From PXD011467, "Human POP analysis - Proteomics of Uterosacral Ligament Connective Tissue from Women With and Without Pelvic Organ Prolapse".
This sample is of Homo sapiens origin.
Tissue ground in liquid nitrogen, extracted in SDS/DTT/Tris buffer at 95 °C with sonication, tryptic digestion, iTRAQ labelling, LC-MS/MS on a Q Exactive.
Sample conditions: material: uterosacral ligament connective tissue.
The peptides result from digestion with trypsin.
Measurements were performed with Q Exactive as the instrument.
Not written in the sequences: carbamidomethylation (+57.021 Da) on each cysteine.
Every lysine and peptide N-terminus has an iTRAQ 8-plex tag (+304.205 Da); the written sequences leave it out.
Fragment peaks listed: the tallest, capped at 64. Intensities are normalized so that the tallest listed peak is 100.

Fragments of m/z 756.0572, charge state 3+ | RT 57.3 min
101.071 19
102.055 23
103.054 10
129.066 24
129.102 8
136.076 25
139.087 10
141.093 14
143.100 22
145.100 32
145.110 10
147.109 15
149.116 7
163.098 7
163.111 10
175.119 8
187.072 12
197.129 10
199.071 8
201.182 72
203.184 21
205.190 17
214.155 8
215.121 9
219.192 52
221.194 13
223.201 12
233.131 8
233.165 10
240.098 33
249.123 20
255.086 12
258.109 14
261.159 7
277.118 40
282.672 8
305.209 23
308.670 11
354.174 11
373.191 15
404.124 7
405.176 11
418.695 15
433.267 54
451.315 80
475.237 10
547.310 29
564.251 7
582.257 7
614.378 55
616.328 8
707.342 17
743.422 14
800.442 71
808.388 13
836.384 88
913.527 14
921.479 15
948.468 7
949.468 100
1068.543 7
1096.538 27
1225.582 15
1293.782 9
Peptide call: QNCELFEQLGEYK [firm]
Matched intensity: 61%
Cleavages seen: 12 of 12
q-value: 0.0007
Protein: Albumin (ALB, P02768)
Residues: 414-426
Organism: Homo sapiens
Measured neutral mass: 2265.150 Da
Stretches of unproven order: none
Fragment matches:
101.071 19 imm. Q
102.055 23 imm. E
103.054 10 ?
129.066 24 ?
129.102 8 ?
136.076 25 imm. Y
139.087 10 ?
141.093 14 ?
143.100 22 ?
145.100 32 ?
145.110 10 ?
147.109 15 ?
149.116 7 ?
163.098 7 ?
163.111 10 ?
175.119 8 ?
187.072 12 int GE
197.129 10 ?
199.071 8 ?
201.182 72 ?
203.184 21 ?
205.190 17 ?
214.155 8 ?
215.121 9 ?
219.192 52 ?
221.194 13 ?
223.201 12 ?
233.131 8 ?
233.165 10 int LF-CO
240.098 33 int EQ-H2O
249.123 20 int FE-CO
255.086 12 ?
258.109 14 int EQ
261.159 7 int LF
277.118 40 int FE
282.672 8 ?
305.209 23 cleaved tag
308.670 11 ?
354.174 11 ?
373.191 15 ?
404.124 7 int NCE
405.176 11 int FEQ
418.695 15 ?
433.267 54 b1
451.315 80 y1
475.237 10 ?
547.310 29 b2
564.251 7 ?
582.257 7 ?
614.378 55 y2
616.328 8 ?
707.342 17 b3
743.422 14 y3
800.442 71 y4
808.388 13 a4
836.384 88 b4
913.527 14 y5
921.479 15 ?
948.468 7 ?
949.468 100 b5
1068.543 7 a6
1096.538 27 b6
1225.582 15 b7
1293.782 9 ?